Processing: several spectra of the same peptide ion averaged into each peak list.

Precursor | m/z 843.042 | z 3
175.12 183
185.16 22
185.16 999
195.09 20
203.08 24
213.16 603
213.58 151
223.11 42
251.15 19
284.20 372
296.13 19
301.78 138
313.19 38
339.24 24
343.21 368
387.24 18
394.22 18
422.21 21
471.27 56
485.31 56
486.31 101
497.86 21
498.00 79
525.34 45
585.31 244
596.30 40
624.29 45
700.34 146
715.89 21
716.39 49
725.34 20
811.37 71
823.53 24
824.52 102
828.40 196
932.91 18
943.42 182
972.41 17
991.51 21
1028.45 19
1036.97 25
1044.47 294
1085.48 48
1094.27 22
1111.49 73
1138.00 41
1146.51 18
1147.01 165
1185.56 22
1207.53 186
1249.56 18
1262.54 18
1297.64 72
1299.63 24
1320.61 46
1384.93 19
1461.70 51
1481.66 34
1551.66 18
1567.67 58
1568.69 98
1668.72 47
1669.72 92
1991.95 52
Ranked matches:
1. LVAMGGIGHT[+79.9663]SCLYTDQDNQPAR | 50%
2. LVAMGGIGHTS[+79.9663]CLYTDQDNQPAR | 45%
The site of the modification is ambiguous.
What each peak is, assuming the first: 175.12 y1, 185.16 a2, 195.09 GH internal, 203.08 AM internal, 213.16 b2, 284.20 b3, 343.21 y3, 471.27 y4, 585.31 y5, 700.34 y6, 811.37 y7-NH3, 828.40 y7, 943.42 y8, 1044.47 y9

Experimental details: The biological source of the sample is Escherichia coli. Fragmentation | HCD.